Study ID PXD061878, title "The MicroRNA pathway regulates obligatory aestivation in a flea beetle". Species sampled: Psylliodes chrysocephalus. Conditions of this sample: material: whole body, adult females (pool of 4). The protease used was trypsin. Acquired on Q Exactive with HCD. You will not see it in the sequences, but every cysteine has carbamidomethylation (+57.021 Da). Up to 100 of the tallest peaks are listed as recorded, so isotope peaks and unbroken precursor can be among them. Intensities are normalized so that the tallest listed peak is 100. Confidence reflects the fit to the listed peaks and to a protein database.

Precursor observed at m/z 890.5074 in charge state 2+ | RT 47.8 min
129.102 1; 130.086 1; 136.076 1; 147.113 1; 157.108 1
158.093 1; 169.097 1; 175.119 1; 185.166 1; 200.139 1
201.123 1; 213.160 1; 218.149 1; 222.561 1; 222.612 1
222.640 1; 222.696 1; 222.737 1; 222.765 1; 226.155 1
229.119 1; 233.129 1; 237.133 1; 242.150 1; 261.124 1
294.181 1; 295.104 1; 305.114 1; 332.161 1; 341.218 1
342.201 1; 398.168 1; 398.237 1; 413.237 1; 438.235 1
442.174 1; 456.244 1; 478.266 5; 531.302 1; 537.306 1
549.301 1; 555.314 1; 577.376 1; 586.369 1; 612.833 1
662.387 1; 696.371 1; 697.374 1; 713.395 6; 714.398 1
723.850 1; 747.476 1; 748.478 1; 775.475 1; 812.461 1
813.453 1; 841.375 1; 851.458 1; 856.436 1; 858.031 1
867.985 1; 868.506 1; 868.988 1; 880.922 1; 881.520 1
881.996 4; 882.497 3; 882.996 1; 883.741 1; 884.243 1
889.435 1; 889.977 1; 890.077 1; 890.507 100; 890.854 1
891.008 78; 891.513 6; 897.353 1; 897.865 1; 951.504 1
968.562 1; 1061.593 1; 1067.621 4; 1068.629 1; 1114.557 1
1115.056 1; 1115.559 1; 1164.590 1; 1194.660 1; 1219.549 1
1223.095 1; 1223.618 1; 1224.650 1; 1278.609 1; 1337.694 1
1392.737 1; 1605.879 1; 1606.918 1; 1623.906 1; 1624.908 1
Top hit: RTGAIVDVPVGEQILGR
ID confidence: 90%
Modified residues: none
Share of listed intensity explained: 86%
Backbone bonds with an ion: 5 of 16
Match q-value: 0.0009
Source protein: ATP synthase subunit alpha (PSYICH_LOCUS15136, A0A9P0DC57)
What each peak is: y1 (175.119), y5 (586.369), y9 (968.562), y10 (1067.621), y16 (1623.906), b7 (713.395), b8 (812.461), b12 (1194.660), b16 (1605.879), y1-H2O (157.108), y1-NH3 (158.093), b7-NH3 (696.371), precursor-NH3++ (881.996), precursor++ (890.507), int. GAI (242.150), int. GAIV (341.218), b7-NH3 isotope (697.374), b7 isotope (714.398), precursor-NH3++ isotope (882.497), precursor-NH3++ 2nd isotope (882.996), precursor++ isotope (891.008), precursor++ 2nd isotope (891.513), y10 isotope (1068.629), y16 isotope (1624.908)